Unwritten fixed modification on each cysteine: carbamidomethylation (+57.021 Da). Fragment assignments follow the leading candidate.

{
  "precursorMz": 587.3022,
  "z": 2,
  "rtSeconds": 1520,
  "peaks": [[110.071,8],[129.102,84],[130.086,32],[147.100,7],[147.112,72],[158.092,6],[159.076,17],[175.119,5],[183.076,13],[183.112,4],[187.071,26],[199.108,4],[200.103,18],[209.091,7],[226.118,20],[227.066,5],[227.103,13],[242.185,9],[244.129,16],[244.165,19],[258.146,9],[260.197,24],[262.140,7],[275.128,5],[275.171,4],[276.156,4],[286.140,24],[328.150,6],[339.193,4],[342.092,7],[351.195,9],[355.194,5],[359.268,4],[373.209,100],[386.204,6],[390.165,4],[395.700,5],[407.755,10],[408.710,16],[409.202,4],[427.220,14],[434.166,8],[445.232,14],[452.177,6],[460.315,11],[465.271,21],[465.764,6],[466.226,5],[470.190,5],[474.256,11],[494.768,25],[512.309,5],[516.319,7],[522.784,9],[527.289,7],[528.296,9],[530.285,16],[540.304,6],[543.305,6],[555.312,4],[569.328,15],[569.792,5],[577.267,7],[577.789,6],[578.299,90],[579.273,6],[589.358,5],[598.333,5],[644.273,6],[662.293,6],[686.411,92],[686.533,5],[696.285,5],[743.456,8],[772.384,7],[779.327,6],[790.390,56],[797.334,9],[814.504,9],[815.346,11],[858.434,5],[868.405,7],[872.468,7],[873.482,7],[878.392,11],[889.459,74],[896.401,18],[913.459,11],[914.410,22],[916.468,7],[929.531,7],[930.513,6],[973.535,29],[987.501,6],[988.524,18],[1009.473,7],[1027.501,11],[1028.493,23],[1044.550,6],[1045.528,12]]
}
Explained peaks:
y1 147.112
y2 260.197
y3 359.268
y4 460.315
y5 589.358
y6 686.411
y7 814.504
y7++ 407.755
y8 929.531
y8++ 465.271
y9 1044.550
y9++ 522.784
b7 815.346
b8 914.410
b9 1027.501
y1-H2O 129.102
y1-NH3 130.086
y2-H2O 242.185
b2-H2O 227.066
b3-H2O 342.092
b4-H2O 470.190
b6-H2O 696.285
b7-H2O 797.334
b8-H2O 896.401
b9-H2O 1009.473
parent-H2O++ 578.299
int. PET 328.150
int. PETV 427.220
int. PETVI 540.304
Peptide: EDDKPETVIK
Certainty: 99%
Mods: none; Formula: C50H84N12O20; Calculated monoisotopic mass: 1172.5925 Da; Precursor error: -2.2 ppm; Share of listed intensity explained: 41%; Backbone bonds with an ion: 9 of 9; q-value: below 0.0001; Source protein: GTP:AMP phosphotransferase AK3, mitochondrial (AK3, Q9UIJ7); Residues: 162-171; Order not shown by the fragments: none

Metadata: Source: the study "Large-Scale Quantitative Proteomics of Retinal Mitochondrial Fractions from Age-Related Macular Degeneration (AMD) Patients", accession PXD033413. Organism of origin: Homo sapiens. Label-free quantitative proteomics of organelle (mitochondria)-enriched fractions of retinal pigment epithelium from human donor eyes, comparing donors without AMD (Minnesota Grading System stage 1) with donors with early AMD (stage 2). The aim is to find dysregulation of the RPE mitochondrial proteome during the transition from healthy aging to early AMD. Recorded for this sample: material: retinal pigment epithelium, organelle-enriched fraction; clinical group: no AMD (Minnesota Grading System stage 1). Digestion enzyme: trypsin. Instrument = Orbitrap Fusion Lumos.